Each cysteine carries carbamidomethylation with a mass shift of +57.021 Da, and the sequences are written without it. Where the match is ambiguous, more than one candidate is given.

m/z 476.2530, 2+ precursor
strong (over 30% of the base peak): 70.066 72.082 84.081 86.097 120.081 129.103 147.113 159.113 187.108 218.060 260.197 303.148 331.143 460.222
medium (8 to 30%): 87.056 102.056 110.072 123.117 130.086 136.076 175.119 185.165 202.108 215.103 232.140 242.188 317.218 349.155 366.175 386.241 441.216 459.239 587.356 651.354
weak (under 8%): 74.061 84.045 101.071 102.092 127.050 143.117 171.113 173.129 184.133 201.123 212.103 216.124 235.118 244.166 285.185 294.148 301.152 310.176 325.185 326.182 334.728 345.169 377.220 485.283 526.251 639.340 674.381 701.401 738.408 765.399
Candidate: SVNPLFM[Oxidation]K
Confidence in the match: very high
Mods: oxidation on M7 | Elemental formula: C43H70N10O12S | Calculated monoisotopic mass: 950.4895 Da | Intensity explained: 48% | Backbone bonds with an ion: 5 of 7 | Organism: Ectocarpus siliculosus
Marked peaks:
P immonium 70.066
V immonium 72.082
K-NH3 immonium 84.081
L/I immonium 86.097
N immonium 87.056
F immonium 120.081
y1-H2O+ 129.103
y1-NH3+ 130.086
y1+ 147.113
a2+ 159.113
b2+ 187.108
y2+ 294.148
b3+ 301.152
int NPL 325.185
y5++ 326.182
y3-CH4SO+ 377.220
y3+ 441.216
y5-CH4SO+ 587.356
y5+ 651.354
y6-CH4SO+ 701.401
y6+ 765.399

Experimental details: The sample is from Ectocarpus siliculosus. The study surveys histone post-translational modifications in the brown alga Ectocarpus by mass spectrometry of gel-purified histones. It combines this census with ChIP-seq and RNA-seq of sporophyte and gametophyte generations to relate histone marks to generation-biased gene expression. The deposited runs are identification runs. Recorded for this sample: strain: Ec32; material: histones from isolated nuclei; extract: acid-extracted histones, SDS-PAGE gel band, protease digest. The digest was prepared with trypsin. The instrument was Q Exactive HF-X, and the fragmentation method was HCD.